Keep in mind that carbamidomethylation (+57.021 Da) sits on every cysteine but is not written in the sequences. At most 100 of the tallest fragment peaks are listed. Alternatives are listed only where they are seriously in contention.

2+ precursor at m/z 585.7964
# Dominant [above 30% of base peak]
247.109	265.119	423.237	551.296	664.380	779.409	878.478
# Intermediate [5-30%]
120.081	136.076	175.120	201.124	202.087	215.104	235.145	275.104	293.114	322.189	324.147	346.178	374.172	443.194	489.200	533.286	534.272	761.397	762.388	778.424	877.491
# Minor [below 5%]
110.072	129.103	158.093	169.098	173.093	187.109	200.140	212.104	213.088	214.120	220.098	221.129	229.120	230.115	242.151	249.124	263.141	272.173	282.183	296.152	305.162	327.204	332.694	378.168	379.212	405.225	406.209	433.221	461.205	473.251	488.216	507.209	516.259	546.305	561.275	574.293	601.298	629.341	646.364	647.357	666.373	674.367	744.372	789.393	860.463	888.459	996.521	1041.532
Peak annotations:
175.120	y1+ +R
322.189	y2+ +F
423.237	y3+ +T
551.296	y4+ +Q
664.380	y5+ +I
332.694	y5++
779.409	y6+ +N(deam)
878.478	y7+ +V
1041.532	y8+ +Y
293.114	b2+ +EY
507.209	b4+ +VN(deam)
158.093	y1-NH3+
305.162	y2-NH3+
405.225	y3-H2O+
406.209	y3-NH3+
533.286	y4-H2O+
534.272	y4-NH3+
646.364	y5-H2O+
647.357	y5-NH3+
761.397	y6-H2O+
762.388	y6-NH3+
860.463	y7-H2O+
275.104	b2-H2O+
374.172	b3-H2O+
489.200	b4-H2O+
265.119	a2+
187.109	VN(deam)-CO internal
201.124	N(deam)I-CO internal
212.104	QT-H2O internal
215.104	VN(deam) internal
221.129	TF-CO internal
229.120	N(deam)I internal
230.115	QT internal
235.145	YV-CO internal
242.151	IQ internal
249.124	TF internal
263.141	YV internal
378.168	YVN(deam) internal
120.081	immonium F
136.076	immonium Y
Suggested sequence: EYVN(deam)IQTFR
Conf.: secure
Other candidates: -
Formula: C53H79N13O17 | Precursor error: +5.6 ppm | Bond coverage: 8 of 8 | Protein: Inositol polyphosphate 5-phosphatase OCRL (OCRL, Q01968) | Position in protein: 233-241 | Taxon: Homo sapiens | Observed mass: 1169.578 Da | Residues the ladder does not order: none

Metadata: Species: Homo sapiens. Peptides were generated by digestion with trypsin. Fragmentation was done with HCD.